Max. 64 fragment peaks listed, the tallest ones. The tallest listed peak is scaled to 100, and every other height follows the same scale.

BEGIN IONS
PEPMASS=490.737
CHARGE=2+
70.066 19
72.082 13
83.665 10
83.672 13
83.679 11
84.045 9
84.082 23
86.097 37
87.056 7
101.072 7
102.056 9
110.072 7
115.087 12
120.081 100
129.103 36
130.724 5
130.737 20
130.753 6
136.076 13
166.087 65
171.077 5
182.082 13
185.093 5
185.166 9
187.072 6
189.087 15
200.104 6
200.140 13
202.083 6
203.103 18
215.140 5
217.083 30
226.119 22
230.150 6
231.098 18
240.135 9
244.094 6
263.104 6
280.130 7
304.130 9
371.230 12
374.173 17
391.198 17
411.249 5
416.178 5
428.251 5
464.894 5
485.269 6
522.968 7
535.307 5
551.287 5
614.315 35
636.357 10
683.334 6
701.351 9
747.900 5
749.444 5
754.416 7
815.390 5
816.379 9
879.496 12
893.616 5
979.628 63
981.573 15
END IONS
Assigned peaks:
  166.087 y1 +F
  280.130 y2 +N
  371.230 b3 +KEL
  428.251 b4 +G
  485.269 b5 +G
  614.315 b6 +E
  701.351 b7 +S
  815.390 b8 +N
  263.104 y2-NH3
  240.135 b2-H2O
  683.334 b7-H2O
  230.150 a2
  244.094 internal-GGE
  84.045 E-H2O immonium
  84.082 K-NH3 immonium
  86.097 L/I immonium
  87.056 N immonium
  102.056 E immonium
  120.081 F immonium
Leading candidate: KELGGESNF
ID confidence: very strong, 99%
PTMs: none; Calculated mass: 979.4611 Da; Cleavages seen: 6 of 8; Taxon: Homo sapiens; Order taken from the database: K1-L3

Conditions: The sample derives from Homo sapiens. Prep note: protease digestion skipped. Measurements were performed with Q Exactive HF as the instrument.